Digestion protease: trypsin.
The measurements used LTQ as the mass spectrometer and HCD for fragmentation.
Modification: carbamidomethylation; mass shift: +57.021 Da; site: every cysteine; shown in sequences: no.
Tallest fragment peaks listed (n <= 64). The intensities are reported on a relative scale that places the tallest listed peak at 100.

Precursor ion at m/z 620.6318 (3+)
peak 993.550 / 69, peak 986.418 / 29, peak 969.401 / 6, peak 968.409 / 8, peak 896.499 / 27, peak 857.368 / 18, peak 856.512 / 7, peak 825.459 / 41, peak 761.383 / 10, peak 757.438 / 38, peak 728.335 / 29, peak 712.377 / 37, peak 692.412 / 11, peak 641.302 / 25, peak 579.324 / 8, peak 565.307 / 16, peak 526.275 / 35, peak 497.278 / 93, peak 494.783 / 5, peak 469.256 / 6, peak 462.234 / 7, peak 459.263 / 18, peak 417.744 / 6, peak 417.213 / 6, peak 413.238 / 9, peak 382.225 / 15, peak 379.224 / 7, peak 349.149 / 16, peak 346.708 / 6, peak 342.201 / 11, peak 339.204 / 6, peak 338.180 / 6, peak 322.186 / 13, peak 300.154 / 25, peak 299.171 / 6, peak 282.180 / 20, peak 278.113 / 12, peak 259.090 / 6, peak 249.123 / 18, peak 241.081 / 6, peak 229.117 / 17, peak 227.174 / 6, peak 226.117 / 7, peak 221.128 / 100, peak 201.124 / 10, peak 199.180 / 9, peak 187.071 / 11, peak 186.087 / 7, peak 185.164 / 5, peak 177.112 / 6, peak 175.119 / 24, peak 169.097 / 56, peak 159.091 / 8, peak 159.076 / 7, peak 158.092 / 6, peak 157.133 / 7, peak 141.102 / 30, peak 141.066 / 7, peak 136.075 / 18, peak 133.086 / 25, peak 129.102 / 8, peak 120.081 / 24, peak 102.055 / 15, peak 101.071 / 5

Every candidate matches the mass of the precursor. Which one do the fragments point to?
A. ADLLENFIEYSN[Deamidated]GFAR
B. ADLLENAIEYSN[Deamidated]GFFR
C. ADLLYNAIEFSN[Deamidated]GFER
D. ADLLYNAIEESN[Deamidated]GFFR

Result: D, ADLLYNAIEESN[Deamidated]GFFR.

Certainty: high
Fragment assignments:
mz,ion
102.055,E immonium
120.081,F immonium
136.075,Y immonium
158.092,y1-NH3
159.076,a2
175.119,y1
187.071,b2
299.171,NAI internal
300.154,b3
322.186,y2
342.201,DLL internal
349.149,YNA internal
413.238,b4
462.234,LYNA internal
469.256,y3
526.275,y4
641.302,y5
728.335,y6
761.383,b7
857.368,y7
968.409,y8-H2O
969.401,y8-NH3
986.418,y8